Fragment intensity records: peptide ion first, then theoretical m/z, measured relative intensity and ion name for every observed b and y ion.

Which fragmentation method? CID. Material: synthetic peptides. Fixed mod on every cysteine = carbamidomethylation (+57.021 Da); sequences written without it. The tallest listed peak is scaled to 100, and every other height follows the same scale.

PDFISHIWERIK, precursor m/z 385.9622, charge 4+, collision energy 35
139.438 1 y3+++
147.113 4 y1
182.452 1 y4+++
208.653 7 y3++
213.087 16 b2
244.478 1 y5+++
260.197 2 y2
273.174 1 y4++
282.173 2 y6+++
327.859 24 y7+++
349.169 22 b6++
356.870 9 y8+++
360.155 10 b3
366.214 29 y5++
405.711 4 b7++
416.298 5 y3
422.756 40 y6++
427.884 33 b10+++
465.579 12 b11+++
473.239 9 b4
491.285 36 y7++
498.751 2 b8++
534.801 59 y8++
545.341 12 y4
560.271 4 b5
563.272 3 b9++
591.343 100 y9++
641.322 3 b10++
664.877 2 y10++
697.330 5 b6
722.391 1 y11++
731.420 14 y5
810.414 1 b7
844.504 4 y6
981.563 1 y7
996.494 1 b8

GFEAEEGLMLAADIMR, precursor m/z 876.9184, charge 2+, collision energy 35
306.159 6 y2
334.140 1 b3
419.243 14 y3
460.738 2 y8++
517.280 1 y9++
534.219 63 b5
534.270 63 y4
605.308 90 y5
663.262 12 b6
674.834 5 y12++
676.345 100 y6
710.352 4 y13++
720.284 12 b7
774.873 1 y14++
789.429 65 y7
833.368 30 b8
848.408 4 y15++
920.469 50 y8
964.408 47 b9
1033.553 15 y9
1077.492 67 b10
1090.575 39 y10
1148.529 81 b11
1219.566 60 b12
1219.617 60 y11
1334.593 16 b13
1348.660 6 y12
1447.677 22 b14

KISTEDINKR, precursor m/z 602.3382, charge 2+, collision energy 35
175.119 5 y1
242.186 7 b2
303.214 5 y2
323.188 1 y5++
329.218 2 b3
387.709 4 y6++
394.213 1 b7++
417.257 6 y3
430.266 3 b4
438.233 2 y7++
451.235 1 b8++
481.749 61 y8++
515.282 1 b9++
530.341 36 y4
538.291 89 y9++
559.309 8 b5
645.368 21 y5
674.336 17 b6
774.410 20 y6
787.420 6 b7
875.458 24 y7
901.463 4 b8
962.490 100 y8
1029.557 19 b9
1075.574 28 y9

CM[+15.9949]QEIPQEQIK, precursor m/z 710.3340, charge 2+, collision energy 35
260.197 1 y2
308.073 5 b2
323.182 1 y5++
388.255 2 y3
428.250 1 y7++
436.132 3 b3
492.772 1 y8++
517.298 2 y4
556.801 1 y9++
565.174 14 b4
630.319 1 y10++
645.357 3 y5
678.259 53 b5
742.409 100 y6
775.311 1 b6
855.493 14 y7
903.370 2 b7
984.536 6 y8
1032.412 2 b8
1112.595 9 y9
1160.471 2 b9
1259.630 1 y10
1273.555 3 b10

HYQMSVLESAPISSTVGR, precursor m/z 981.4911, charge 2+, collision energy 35
301.130 12 b2
331.209 1 y3
429.188 7 b3
432.257 3 y4
444.251 1 y9++
519.289 5 y5
538.247 1 b9++
552.288 1 y11++
560.229 12 b4
573.766 1 b10++
606.321 13 y6
622.292 2 b11++
647.261 7 b5
658.364 1 y13++
678.834 1 b12++
719.405 5 y7
722.350 1 b13++
746.329 23 b6
765.867 1 b14++
767.401 1 y15++
816.390 100 b15++
816.457 100 y8
831.430 24 y16++
859.413 37 b7
887.495 41 y9
912.962 5 y17++
974.527 46 y10
988.456 12 b8
1075.488 24 b9
1103.569 59 y11
1146.525 36 b10
1216.653 84 y12
1243.578 1 b11
1315.722 21 y13
1356.662 9 b12
1402.754 32 y14
1443.694 3 b13
1530.726 2 b14
1533.794 27 y15
1631.773 2 b15
1661.853 38 y16
1730.842 5 b16
1787.863 2 b17
1824.916 3 y17

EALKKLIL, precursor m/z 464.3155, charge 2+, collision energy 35
132.102 2 y1
201.087 18 b2
221.637 1 b4++
243.686 3 y4++
245.186 34 y2
314.171 5 b3
398.768 74 b7++
399.794 100 y7++
442.266 6 b4
486.365 43 y4
570.361 10 b5
614.460 47 y5
683.445 23 b6
727.544 32 y6
796.529 30 b7
798.581 1 y7

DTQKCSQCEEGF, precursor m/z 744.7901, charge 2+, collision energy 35
217.082 1 b2
223.108 5 y2
345.140 6 b3
352.150 9 y3
424.682 1 b7++
473.235 12 b4
481.193 8 y4
504.697 7 b8++
569.219 24 b9++
572.724 2 y9++
633.740 100 b10++
636.753 25 y10++
641.224 67 y5
662.251 90 b11++
687.277 9 y11++
720.298 26 b6
769.282 16 y6
848.357 95 b7
856.314 16 y7
1008.387 34 b8
1016.345 34 y8
1137.430 45 b9
1144.440 25 y9
1266.473 21 b10
1272.498 2 y10
1323.494 2 b11

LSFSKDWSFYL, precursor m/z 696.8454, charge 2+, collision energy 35
201.123 2 b2
282.163 1 b5++
295.165 56 y2
348.192 1 b3
432.716 1 b7++
435.224 6 b4
442.234 7 y3
476.232 1 b8++
523.253 1 y8++
529.266 13 y4
549.766 12 b9++
563.319 14 b5
596.787 41 y9++
631.298 94 b10++
640.303 15 y10++
678.346 58 b6
715.345 5 y5
830.372 5 y6
864.425 43 b7
951.457 21 b8
958.467 13 y7
1045.499 16 y8
1098.526 100 b9
1192.567 13 y9
1261.589 10 b10
1279.599 3 y10

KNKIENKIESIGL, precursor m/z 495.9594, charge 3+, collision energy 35
132.102 1 y1
186.124 1 b3++
189.123 30 y2
242.666 1 b4++
243.145 3 b2
302.207 3 y3
307.187 1 b5++
371.240 3 b3
380.234 1 y7++
389.239 4 y4
428.256 6 b7++
437.256 22 y8++
484.324 8 b4
484.798 9 b8++
501.777 1 y9++
518.282 2 y5
558.319 1 y10++
592.835 9 b10++
613.367 8 b5
622.366 4 y11++
649.377 96 b11++
677.888 100 b12++
679.388 46 y12++
727.410 2 b6
759.461 1 y7
855.505 1 b7
873.504 2 y8
968.589 1 b8
1002.547 1 y9
1097.631 1 b9
1115.631 1 y10
1184.663 1 b10
1243.726 1 y11

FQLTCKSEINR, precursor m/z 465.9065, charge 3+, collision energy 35
145.085 1 y2++
175.119 3 y1
266.148 1 y4++
276.134 30 b2
289.162 3 y2
309.664 1 y5++
373.711 6 y6++
389.218 6 b3
389.699 6 b6++
402.246 10 y3
433.215 3 b7++
453.727 29 y7++
490.266 3 b4
497.737 4 b8++
504.251 22 y8++
531.289 4 y4
554.279 2 b9++
560.793 100 y9++
618.321 7 y5
624.822 12 y10++
650.297 1 b5
746.416 2 y6
778.392 1 b6
865.424 1 b7
906.446 1 y7
994.466 1 b8
1107.550 1 b9

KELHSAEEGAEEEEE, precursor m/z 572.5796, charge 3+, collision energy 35
186.118 1 b3++
258.145 1 b2
277.103 9 y2
298.164 1 b5++
333.682 1 b6++
371.229 1 b3
398.203 3 b7++
406.146 4 y3
491.235 3 b9++
508.288 3 b4
535.188 6 y4
595.320 1 b5
655.797 37 b12++
664.231 4 y5
666.357 1 b6
673.255 1 y12++
720.318 100 b13++
729.797 2 y13++
735.268 1 y6
784.839 96 b14++
792.289 2 y7
794.318 2 y14++
795.400 2 b7
921.332 1 y8
924.442 1 b8
981.464 1 b9
1050.375 1 y9
1052.501 1 b10
1121.412 1 y10
1181.543 1 b11
1208.444 1 y11
1310.586 1 b12
1439.629 1 b13
1458.587 1 y13

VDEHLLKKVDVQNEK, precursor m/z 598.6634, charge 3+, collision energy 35
215.103 5 b2
241.106 3 b4++
276.155 3 y2
309.166 1 y5++
344.145 3 b3
354.190 3 b6++
366.680 7 y6++
390.198 9 y3
416.214 11 y7++
418.237 4 b7++
480.261 40 y8++
481.204 17 b4
482.285 45 b8++
518.257 23 y4
531.819 32 b9++
589.332 34 b10++
600.851 1 y10++
617.325 43 y5
638.867 6 b11++
657.393 28 y11++
702.896 10 b12++
707.372 27 b6
725.922 51 y12++
732.352 100 y6
759.917 6 b13++
790.444 42 y13++
824.439 41 b14++
831.421 58 y7
835.467 14 b7
847.957 53 y14++
959.516 10 y8
963.562 5 b8
1062.631 1 b9
1087.611 2 y9
1177.658 2 b10
1200.695 2 y10
1276.726 1 b11
1313.779 1 y11
1404.785 1 b12
1450.838 1 y12

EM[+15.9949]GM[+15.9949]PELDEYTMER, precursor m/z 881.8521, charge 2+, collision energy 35
277.085 1 b2
304.162 3 y2
334.107 1 b3
435.202 5 y3
472.195 1 y7++
481.142 4 b4
528.737 1 y8++
536.250 14 y4
578.195 1 b5
593.258 1 y9++
641.785 10 y10++
699.313 13 y5
707.237 2 b6
715.302 5 y11++
743.813 2 y12++
817.331 3 y13++
820.322 3 b7
828.356 11 y6
935.349 2 b8
943.383 30 y7
1056.467 17 y8
1064.391 2 b9
1185.509 2 y9
1227.454 2 b10
1282.562 100 y10
1328.502 1 b11
1429.597 1 y11
1459.543 1 b12
1486.619 5 y12
1588.585 1 b13
1633.654 1 y13